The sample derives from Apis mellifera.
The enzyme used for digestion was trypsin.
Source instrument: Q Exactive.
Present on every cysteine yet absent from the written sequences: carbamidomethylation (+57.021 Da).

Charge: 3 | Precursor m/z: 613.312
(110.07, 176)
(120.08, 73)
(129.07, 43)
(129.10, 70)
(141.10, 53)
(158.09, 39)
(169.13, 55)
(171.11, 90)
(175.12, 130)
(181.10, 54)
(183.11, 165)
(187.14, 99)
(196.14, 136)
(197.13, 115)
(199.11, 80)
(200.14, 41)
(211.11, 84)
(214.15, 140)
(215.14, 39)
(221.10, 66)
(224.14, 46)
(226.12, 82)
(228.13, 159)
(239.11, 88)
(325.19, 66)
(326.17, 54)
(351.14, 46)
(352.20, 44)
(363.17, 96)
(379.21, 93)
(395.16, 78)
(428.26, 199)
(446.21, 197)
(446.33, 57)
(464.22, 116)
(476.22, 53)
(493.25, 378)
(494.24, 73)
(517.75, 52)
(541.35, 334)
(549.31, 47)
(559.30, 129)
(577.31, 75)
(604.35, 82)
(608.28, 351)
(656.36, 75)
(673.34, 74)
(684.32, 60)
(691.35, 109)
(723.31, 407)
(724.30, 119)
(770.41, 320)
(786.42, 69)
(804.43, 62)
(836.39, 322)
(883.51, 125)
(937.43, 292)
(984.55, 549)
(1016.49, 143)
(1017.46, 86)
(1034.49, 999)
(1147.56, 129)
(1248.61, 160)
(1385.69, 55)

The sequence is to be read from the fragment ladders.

Since the precursor at m/z 613.312 has charge 3+, its neutral mass is 1836.914 Da.

Start at 19.018 (water plus a proton) and follow the y series from the C-terminus:
y1 175.12: +156.10 = R
y3 379.21: +204.09 = possibly F + G
y4 493.25: +114.04 = N
y5 608.28: +115.03 = D
y6 723.31: +115.03 = D
y7 836.39: +113.08 = L/I
y8 937.43: +101.04 = T
y9 1034.49: +97.06 = P
y10 1147.56: +113.07 = L/I
y11 1248.61: +101.05 = T
y12 1385.69: +137.08 = H
Interval from the last y ion to the full peptide (MH+): 452.23 = an unassigned stretch

b ions read from the N-terminal end; the starting point is a proton (1.007):
b2 228.13: +227.12 = possibly A + R, or L/I + N, or Q + V
b3 325.19: +97.06 = P
b ion 691.35: +366.16 = an unassigned stretch
b ion 804.43: +113.08 = L/I

Between the cleavages of b 325.19 and y 1385.69, by the precursor mass: 128.05 = Q

Combined: (227.12 Da)PQHTLPTLDDN(204.09 Da)R. These steps give only the mass of each gap. L is written for L/I.

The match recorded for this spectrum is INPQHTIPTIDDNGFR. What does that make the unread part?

The gap of 227.12 is IN, calculated 227.127.
The gap of 204.09 is GF, calculated 204.090.
Total: 1836.912 Da calculated, 1836.914 Da from the precursor.

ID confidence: very high
Peak assignments: {"H immonium": 110.07, "F immonium": 120.08, "y1-NH3": 158.09, "int(PT-CO)": 171.11, "y1": 175.12, "int(PT-H2O)": 181.10, "int(TI-CO)": 187.14, "int(TI-H2O)": 197.13, "int(PT)": 199.11, "a2": 200.14, "b2-NH3": 211.11, "int(TI)": 215.14, "int(HT-H2O)": 221.10, "int(PQ)": 226.12, "b2": 228.13, "int(HT)": 239.11, "b3": 325.19, "int(HTI)": 352.20, "int(PQH)": 363.17, "y3": 379.21, "int(PQHT)": 464.22, "y4-NH3": 476.22, "y4": 493.25, "y9 2+": 517.75, "b10-H2O 2+": 549.31, "int(PQHTI)": 577.31, "y5": 608.28, "b12 2+": 673.34, "b6": 691.35, "y6": 723.31, "b7-H2O": 786.42, "b7": 804.43, "y7": 836.39, "y8": 937.43, "y9-H2O": 1016.49, "y9-NH3": 1017.46, "y9": 1034.49, "y10": 1147.56, "y11": 1248.61, "y12": 1385.69}